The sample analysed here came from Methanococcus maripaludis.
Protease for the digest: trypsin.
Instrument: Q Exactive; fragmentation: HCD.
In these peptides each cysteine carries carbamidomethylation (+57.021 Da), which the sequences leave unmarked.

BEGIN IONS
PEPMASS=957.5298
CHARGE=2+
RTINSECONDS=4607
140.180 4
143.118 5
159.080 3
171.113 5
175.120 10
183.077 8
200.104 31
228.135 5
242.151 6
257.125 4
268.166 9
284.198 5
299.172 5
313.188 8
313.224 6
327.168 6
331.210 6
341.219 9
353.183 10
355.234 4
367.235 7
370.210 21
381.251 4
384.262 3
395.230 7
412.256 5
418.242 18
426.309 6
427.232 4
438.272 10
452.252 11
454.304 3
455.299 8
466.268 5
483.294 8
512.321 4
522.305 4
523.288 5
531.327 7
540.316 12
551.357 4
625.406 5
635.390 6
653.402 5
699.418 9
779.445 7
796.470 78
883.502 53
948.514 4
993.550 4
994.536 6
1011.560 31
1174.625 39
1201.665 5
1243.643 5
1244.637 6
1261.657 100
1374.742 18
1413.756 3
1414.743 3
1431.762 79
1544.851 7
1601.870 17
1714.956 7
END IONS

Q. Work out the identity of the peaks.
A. 175.120 = y1 +R, 331.210 = y3 +GV, 418.242 = y4 +S, 531.327 = y5 +I, 699.418 = y7 +PA, 796.470 = y8 +P, 883.502 = y9 +S, 1011.560 = y10 +Q, 1174.625 = y11 +Y, 1261.657 = y12 +S, 1374.742 = y13 +I, 1431.762 = y14 +G, 1544.851 = y15 +I, 1601.870 = y16 +G, 1714.956 = y17 +L, 200.104 = b2 +AQ, 313.188 = b3 +L, 370.210 = b4 +G, 483.294 = b5 +I, 540.316 = b6 +G, 653.402 = b7 +I, 779.445 = y8-NH3, 993.550 = y10-H2O, 994.536 = y10-NH3, 1243.643 = y12-H2O, 1244.637 = y12-NH3, 1413.756 = y14-H2O, 1414.743 = y14-NH3, 183.077 = b2-NH3, 353.183 = b4-NH3, 466.268 = b5-NH3, 522.305 = b6-H2O, 523.288 = b6-NH3, 635.390 = b7-H2O, 455.299 = a5, 512.321 = a6, 625.406 = a7, 948.514 = p-H2O 2+, 143.118 = int(LG-CO), 171.113 = int(LG), 228.135 = int(GIG), 242.151 = int(QL), 284.198 = int(LGI), 299.172 = int(QLG), 341.219 = int(LGIG), 412.256 = int(QLGI)

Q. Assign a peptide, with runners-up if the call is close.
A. AQLGIGISYQSPPAISGVR
Match confidence: very high, 99%
Lower-ranked matches: n/a

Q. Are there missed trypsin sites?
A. Missed cleavages: none.